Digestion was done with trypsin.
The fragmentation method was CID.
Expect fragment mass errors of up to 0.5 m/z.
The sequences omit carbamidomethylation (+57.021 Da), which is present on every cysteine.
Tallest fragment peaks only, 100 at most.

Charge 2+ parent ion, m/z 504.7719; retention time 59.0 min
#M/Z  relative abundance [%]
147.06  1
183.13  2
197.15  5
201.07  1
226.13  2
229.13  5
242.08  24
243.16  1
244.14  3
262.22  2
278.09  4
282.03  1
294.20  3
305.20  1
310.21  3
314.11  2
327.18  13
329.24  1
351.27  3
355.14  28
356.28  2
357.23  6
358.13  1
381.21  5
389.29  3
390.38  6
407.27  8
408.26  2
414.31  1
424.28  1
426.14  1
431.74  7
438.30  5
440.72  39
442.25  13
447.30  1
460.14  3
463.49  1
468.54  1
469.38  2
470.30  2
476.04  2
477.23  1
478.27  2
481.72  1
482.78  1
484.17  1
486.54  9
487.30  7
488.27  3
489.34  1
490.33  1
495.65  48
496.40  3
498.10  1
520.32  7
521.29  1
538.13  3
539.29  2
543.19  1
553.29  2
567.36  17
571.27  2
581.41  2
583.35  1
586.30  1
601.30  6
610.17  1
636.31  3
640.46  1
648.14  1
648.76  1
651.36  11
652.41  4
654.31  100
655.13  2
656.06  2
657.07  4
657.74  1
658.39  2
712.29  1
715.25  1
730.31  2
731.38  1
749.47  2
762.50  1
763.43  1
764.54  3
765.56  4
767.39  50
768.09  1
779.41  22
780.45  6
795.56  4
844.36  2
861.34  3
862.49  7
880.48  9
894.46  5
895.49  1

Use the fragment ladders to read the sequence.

For the precursor at m/z 504.7719 in charge state 2+, the neutral mass is 1007.529 Da.

For the y series, read from the C-terminus and start from water plus a proton (19.018):
y2 294.20: +275.18 = a gap that may be C(+57.02) + D, or F + K/Q, or K/Q + M(+15.99) (this step gives no order)
y3 351.27: +57.07 = G
y4 438.30: +87.03 = S
y5 567.36: +129.06 = E
y6 654.31: +86.95 = S
y7 767.39: +113.08 = L/I
y8 880.48: +113.09 = L/I
Delta (MH+ - last y): 128.06 = a gap that may be K/Q, or A + G (this step gives no order)

b series, N-terminal residue first, counted from a proton (1.007):
b? 242.08: +241.07 = a gap that may be K/Q + L/I (this step gives no order)
b? 355.14: +113.06 = L/I
b? 442.25: +87.11 = S
b? 571.27: +129.02 = E
b? 658.39: +87.12 = S
From the end of the b ladder to the whole peptide (MH+, less water): 332.14 = a gap of unknown composition

Partial sequence: [gap 128.06]LLSESG[gap 275.18]. Each L may be isoleucine.

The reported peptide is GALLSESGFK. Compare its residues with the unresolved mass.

- GA: calculated 128.059, observed 128.06
- FK: calculated 275.163, observed 275.18
Total: 1007.529 Da calculated, 1007.529 Da from the precursor.

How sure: secure
Fragment ions:
- 242.08: b3
- 294.20: y2
- 327.18: a4
- 351.27: y3
- 355.14: b4
- 356.28: b4 isotope
- 438.30: y4
- 440.72: y8²⁺
- 442.25: b5
- 495.65: precursor-H2O²⁺
- 567.36: y5
- 571.27: b6
- 636.31: y6-H2O
- 654.31: y6
- 655.13: y6 isotope
- 658.39: b7
- 767.39: y7
- 844.36: b9-H2O
- 880.48: y8